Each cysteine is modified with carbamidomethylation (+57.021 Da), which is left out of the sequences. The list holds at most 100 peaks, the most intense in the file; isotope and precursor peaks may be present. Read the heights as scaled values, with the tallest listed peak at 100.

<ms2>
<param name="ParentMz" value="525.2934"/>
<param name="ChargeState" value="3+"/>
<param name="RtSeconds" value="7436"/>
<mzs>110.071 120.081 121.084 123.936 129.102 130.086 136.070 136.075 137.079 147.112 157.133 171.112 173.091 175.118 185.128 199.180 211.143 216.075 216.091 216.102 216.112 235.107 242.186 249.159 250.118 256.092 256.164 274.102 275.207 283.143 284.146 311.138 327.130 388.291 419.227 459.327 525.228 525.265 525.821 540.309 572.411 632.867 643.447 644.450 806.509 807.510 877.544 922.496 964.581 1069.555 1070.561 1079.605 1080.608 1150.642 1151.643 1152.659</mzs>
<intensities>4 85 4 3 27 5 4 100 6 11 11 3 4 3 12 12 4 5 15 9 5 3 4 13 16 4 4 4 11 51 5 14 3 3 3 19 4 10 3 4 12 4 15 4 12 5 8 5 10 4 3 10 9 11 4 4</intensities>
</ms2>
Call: FYLADSAYAIALKK
Est. probability: 99%
Modifications: none
Elemental formula: C76H116N16O20
Mass error: +2.0 ppm
Matched intensity: 78%
Bond coverage: 12 of 13
Protein match: Prepilin-type N-terminal cleavage/methylation domain-containing protein (NAMH_1380, B9L5Y5)
Protein positions: 239-252
Fragment assignments: 136.075 imm Y; 120.081 imm F; 283.143 a2; 129.102 y1-H2O; 459.327 y4; 643.447 y6; 311.138 b2; 185.128 internal-LA; 572.411 y5; 806.509 y7; 147.112 y1; 157.133 internal-LA-CO; 1150.642 y11; 275.207 y2; 1079.605 y10; 964.581 y9; 1080.608 y10 iso1; 877.544 y8; 137.079 imm Y iso1; 284.146 a2 iso1; 807.510 y7 iso1; 130.086 y1-NH3; 256.164 internal-AIA; 1151.643 y11 iso1; 242.186 internal-LK; 644.450 y6 iso1; 540.309 y10²⁺; 274.102 internal-ADS; 121.084 imm F iso1; 256.092 internal-ADS-H2O; 388.291 y3; 235.107 internal-AY; 419.227 internal-AYAI

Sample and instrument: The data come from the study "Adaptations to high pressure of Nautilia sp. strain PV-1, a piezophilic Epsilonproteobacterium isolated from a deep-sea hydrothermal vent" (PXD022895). The material is from Nautilia sp. PV-1. Sample details: strain: PV-1; material: cells; genome: NZ_CP026530. Digestion was done with trypsin. The mass spectrometer was Q Exactive HF.